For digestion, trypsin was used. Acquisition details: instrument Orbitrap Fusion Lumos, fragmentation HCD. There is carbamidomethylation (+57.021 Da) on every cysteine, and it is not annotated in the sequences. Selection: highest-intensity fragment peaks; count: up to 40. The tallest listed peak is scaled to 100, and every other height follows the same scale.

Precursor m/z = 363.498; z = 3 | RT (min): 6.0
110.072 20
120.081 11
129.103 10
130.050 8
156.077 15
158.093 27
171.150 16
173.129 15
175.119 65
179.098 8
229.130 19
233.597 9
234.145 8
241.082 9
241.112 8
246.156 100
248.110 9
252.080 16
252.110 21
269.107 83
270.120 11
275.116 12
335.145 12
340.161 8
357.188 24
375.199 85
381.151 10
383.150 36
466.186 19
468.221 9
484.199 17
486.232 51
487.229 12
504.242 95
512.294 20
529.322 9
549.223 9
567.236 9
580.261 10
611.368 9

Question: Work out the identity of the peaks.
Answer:
ion	m/z
y2	246.156
y4	504.242
y3	375.199
b2	269.107
y1	175.119
y4-H2O	486.232
b3	383.150
y1-NH3	158.093
y3-H2O	357.188
int(HN)	252.110
imm. H	110.072
b4-H2O	466.186
y2-NH3	229.130
b4	484.199
b5-H2O	567.236
b4-H2O^2	233.597
y3-H2O^2	179.098
a2	241.112

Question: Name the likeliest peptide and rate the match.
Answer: MHNTTEEAR 0.99